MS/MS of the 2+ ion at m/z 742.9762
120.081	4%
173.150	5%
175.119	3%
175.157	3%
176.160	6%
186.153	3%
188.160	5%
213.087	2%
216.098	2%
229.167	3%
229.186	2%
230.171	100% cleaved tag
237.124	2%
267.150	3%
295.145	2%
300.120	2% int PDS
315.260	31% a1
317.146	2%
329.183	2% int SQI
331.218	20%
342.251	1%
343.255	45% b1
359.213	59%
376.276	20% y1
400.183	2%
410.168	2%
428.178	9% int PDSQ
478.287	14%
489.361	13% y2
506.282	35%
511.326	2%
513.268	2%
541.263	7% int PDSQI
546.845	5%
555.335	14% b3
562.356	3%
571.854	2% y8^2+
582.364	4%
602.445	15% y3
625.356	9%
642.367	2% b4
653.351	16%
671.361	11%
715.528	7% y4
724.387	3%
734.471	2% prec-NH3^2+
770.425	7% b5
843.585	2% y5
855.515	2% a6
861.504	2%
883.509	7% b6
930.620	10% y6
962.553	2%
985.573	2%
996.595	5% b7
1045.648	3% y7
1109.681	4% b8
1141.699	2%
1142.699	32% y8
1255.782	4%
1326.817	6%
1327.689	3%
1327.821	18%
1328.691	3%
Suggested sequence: [+229.1629]-LPDSQILLK[+229.1629] [0.99]
PTMs: a TMT 6/10/11-plex tag on the N-terminus and a TMT 6/10/11-plex tag on K9
Chemical formula: C63[13C]8H123N13[15N]2O18
Theoretical neutral mass: 1483.9380 Da
Mass error: -0.1 ppm
Intensity explained: 56%
Bond coverage: 8 of 8
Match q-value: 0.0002

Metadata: Material from Synechococcus elongatus PCC 7942 = FACHB-805 was analysed. Conditions of this sample: strain: PCC 7942; time: dusk; extract: insoluble pellet fraction. Proteins were proteolysed with trypsin. Data were collected with HCD fragmentation on Orbitrap Fusion Lumos.